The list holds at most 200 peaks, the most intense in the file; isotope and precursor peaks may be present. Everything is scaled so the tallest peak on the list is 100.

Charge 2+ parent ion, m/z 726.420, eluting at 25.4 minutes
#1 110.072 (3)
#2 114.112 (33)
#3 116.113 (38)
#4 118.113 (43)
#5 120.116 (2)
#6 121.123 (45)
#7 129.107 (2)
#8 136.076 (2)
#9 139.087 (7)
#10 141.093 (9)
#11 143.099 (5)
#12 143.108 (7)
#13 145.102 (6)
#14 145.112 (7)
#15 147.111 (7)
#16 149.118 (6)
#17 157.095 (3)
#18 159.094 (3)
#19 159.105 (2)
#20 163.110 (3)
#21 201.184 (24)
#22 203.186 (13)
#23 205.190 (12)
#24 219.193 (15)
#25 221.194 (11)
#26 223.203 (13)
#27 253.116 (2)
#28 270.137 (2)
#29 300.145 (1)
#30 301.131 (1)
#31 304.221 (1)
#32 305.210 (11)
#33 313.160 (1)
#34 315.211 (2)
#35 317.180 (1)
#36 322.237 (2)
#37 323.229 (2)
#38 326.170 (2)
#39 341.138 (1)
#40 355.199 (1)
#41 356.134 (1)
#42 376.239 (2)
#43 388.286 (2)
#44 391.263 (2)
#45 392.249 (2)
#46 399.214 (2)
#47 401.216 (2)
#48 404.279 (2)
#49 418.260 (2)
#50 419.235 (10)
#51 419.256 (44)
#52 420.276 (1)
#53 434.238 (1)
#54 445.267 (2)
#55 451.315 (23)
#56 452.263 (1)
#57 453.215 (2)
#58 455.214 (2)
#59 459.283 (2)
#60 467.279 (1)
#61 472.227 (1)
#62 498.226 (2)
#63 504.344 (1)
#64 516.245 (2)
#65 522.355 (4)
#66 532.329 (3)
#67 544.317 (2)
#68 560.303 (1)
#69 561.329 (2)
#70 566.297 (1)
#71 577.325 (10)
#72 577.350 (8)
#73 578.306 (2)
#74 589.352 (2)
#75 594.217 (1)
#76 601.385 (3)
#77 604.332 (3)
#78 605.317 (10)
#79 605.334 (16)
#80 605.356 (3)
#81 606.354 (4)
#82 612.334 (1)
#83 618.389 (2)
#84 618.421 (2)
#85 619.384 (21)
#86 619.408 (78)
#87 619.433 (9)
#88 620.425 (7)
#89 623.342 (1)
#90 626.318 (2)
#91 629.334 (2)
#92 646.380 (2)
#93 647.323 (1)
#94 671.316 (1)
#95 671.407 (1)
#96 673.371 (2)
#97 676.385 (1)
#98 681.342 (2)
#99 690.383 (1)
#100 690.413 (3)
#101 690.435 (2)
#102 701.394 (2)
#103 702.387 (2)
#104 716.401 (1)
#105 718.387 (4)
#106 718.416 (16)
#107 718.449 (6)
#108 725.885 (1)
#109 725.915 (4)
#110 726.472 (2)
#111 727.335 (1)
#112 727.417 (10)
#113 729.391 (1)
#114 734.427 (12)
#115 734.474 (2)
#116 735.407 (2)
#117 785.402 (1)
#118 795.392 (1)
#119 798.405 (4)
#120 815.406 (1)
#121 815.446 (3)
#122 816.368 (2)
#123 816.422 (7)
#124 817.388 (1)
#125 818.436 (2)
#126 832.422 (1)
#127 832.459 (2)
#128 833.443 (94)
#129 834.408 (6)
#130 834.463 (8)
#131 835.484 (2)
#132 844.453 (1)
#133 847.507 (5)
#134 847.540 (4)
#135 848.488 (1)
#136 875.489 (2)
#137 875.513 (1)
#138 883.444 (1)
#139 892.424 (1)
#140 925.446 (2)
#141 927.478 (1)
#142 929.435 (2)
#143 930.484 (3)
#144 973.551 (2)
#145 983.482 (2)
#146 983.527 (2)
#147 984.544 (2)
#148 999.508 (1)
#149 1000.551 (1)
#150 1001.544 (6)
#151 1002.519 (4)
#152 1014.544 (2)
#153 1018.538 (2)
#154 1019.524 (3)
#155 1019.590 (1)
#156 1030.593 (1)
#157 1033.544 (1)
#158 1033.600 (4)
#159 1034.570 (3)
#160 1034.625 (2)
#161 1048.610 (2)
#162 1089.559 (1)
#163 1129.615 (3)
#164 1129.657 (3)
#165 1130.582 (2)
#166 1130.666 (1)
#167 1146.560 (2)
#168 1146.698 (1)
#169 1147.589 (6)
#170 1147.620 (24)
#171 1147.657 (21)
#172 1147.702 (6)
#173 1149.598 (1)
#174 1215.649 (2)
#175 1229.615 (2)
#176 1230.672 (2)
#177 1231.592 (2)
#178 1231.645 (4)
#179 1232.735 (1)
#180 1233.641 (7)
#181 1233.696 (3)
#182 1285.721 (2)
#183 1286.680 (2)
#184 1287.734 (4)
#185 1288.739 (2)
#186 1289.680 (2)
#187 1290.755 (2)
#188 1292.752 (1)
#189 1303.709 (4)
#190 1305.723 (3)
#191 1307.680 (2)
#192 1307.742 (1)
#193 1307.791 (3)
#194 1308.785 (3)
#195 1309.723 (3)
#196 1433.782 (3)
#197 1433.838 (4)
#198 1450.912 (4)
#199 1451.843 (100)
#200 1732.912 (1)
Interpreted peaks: 114.112 (tag reporter), 116.113 (tag reporter), 118.113 (tag reporter), 120.116 (tag reporter), 121.123 (tag reporter), 159.094 (imm(W)), 305.210 (intact tag), 326.170 (internal LDP), 391.263 (a1), 419.256 (b1), 451.315 (y1), 504.344 (y2-H2O), 522.355 (y2), 577.350 (a2), 605.334 (b2), 619.408 (y3), 690.413 (a3), 701.394 (b3-NH3), 718.416 (b3), 734.427 (y4), 815.446 (b4-H2O), 816.422 (b4-NH3), 833.443 (b4), 847.507 (y5), 930.484 (b5), 983.527 (b6-H2O), 1001.544 (b6), 1033.600 (y6), 1451.843 (prec)
Sequence: (itraq8)-NWLDPAK(itraq8) 99%
Mods: an iTRAQ 8-plex tag on the N-terminus and an iTRAQ 8-plex tag on K7; Matched intensity: 51%; Backbone bonds with an ion: 6 of 6; Neutral mass: 1450.825 Da

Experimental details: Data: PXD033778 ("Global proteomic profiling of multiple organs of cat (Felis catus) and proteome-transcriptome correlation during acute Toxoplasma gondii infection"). Origin (species): Felis catus. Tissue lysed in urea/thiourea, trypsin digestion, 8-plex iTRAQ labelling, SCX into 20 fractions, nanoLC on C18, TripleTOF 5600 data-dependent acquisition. Sample details: time: 7 days post-infection. Protease for the digest: trypsin. The instrument was TripleTOF 5600.